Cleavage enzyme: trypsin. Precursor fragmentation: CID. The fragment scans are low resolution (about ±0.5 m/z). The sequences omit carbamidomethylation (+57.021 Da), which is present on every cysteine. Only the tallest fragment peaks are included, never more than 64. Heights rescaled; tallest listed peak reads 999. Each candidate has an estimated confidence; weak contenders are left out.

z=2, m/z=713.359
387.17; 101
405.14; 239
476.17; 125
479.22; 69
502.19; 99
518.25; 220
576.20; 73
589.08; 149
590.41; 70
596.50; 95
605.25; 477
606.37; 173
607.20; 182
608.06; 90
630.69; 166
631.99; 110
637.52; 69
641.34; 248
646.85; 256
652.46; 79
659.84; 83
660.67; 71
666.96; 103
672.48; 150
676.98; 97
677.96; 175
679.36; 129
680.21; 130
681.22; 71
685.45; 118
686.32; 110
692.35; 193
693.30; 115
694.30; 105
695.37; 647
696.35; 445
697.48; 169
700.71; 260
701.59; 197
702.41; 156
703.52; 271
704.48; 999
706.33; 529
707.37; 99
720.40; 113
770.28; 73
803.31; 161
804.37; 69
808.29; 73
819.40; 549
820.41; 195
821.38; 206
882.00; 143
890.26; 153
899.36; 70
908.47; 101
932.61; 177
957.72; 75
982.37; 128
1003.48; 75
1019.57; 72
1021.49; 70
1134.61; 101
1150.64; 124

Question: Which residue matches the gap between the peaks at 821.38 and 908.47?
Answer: The separation is 87.09, consistent with serine (S) at residue mass 87.03.

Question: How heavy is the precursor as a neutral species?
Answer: Neutral mass = 2 × (m/z − 1.00728) = 1424.703 Da.

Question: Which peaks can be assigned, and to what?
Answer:
405.14 → y3
518.25 → y4
605.25 → y5
706.33 → y6
819.40 → y7
932.61 → y8
1019.57 → y9
1134.61 → y10
641.34 → y11^2+
607.20 → b6
720.40 → b7
821.38 → b8
908.47 → b9
1021.49 → b10
1150.64 → b11
387.17 → y3-H2O
476.17 → b5-H2O
803.31 → b8-H2O
1003.48 → b10-H2O
692.35 → a7
704.48 → parent-H2O^2+
606.37 → y5 M+1
608.06 → b6 M+1
707.37 → y6 M+1
820.41 → y7 M+1

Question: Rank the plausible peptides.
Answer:
* GSFDSLLTSLEEK, probability 0.99

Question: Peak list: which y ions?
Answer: y3, y4, y5, y6, y7, y8, y9, y10 and y11.